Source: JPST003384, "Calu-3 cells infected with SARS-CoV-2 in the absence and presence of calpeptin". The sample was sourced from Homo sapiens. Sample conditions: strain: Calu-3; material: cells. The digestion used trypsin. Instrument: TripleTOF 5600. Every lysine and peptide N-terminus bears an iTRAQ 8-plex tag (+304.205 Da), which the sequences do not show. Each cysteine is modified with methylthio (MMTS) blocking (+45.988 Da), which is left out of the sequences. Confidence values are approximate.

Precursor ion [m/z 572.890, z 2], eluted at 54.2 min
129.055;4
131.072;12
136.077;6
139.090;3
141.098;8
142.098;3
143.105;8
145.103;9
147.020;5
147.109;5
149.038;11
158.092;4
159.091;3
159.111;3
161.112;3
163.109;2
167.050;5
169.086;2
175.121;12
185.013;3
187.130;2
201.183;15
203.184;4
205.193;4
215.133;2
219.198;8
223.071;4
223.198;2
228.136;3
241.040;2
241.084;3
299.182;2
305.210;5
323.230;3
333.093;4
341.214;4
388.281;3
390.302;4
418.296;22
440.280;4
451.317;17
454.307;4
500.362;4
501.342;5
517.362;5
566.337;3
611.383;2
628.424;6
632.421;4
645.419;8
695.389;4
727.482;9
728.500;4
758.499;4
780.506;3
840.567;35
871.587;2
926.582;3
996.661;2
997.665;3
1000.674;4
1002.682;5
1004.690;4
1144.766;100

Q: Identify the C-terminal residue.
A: The residue is arginine (R).

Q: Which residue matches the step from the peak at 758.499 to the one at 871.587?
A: Gap: 113.088 | Match: leucine or isoleucine (L/I) | Residue mass: 113.084

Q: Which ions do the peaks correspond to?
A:
mz,ion
175.121,y(1)
500.362,y(4)
628.424,y(5)
727.482,y(6)
418.296,b(1)
517.362,b(2)
645.419,b(3)
758.499,b(4)
871.587,b(5)
158.092,y(1)-NH3
611.383,y(5)-NH3
390.302,a(1)
1144.766,parent
305.210,whole tag

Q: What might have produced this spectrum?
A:
#1 LVQLLVR 99%